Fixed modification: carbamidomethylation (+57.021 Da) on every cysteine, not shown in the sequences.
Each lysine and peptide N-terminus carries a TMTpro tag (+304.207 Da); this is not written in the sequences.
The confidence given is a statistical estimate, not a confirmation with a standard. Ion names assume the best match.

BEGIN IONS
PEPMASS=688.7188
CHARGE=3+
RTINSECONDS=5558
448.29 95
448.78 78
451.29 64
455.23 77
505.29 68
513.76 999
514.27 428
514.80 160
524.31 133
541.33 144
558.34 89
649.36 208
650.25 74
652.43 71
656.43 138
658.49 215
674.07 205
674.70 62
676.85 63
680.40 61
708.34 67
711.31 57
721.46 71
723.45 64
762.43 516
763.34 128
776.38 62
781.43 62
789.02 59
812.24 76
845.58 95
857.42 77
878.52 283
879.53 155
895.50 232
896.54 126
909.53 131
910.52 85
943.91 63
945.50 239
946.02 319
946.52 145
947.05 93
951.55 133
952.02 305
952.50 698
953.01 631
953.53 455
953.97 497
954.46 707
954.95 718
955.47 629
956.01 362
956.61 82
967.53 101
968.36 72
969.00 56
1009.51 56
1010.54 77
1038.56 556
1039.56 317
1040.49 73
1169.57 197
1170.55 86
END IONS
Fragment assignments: y4 541.33, y8 895.50, y8++ 448.29, y9++ +M 513.76, y12++ +LFE 708.34, b3 +ALC 649.36, b5 +LF 909.53, b6 +E 1038.56, b7 +M 1169.57, b14++ 945.50, y4-NH3 524.31, y6-NH3 680.40, y7-NH3 781.43, y8-NH3 878.52, y9-NH3 1009.51, a6 1010.54, b4 or b11++ 762.43, b3 isotope 650.25, y8-NH3 isotope 879.53, y8 isotope 896.54, b5 isotope 910.52, b6 isotope 1039.56, b7 isotope 1170.55
Ranked matches:
1. ALCLFEMPTGVPLRR (confident)
Modifications: only the fixed ones
Molecular formula: C86[13C]7H155N23[15N]2O23S2
Error: +0.1 ppm
Matched intensity: 36%
Order not shown by the fragments: A1-C3, L4-F5, P8-V11, P12-R14

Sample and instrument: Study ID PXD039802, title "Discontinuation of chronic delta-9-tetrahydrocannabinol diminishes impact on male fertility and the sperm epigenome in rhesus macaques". Species of origin: Macaca mulatta. Conditions of this sample: run type: fraction series; material: seminal fluid; mixed conditions: pre-THC, moderate THC, heavy THC and post-discontinuation samples plus pooled reference. For digestion, trypsin was used. Which instrument? Orbitrap Fusion. Fragment masses are of low resolution, good to about 0.5 m/z.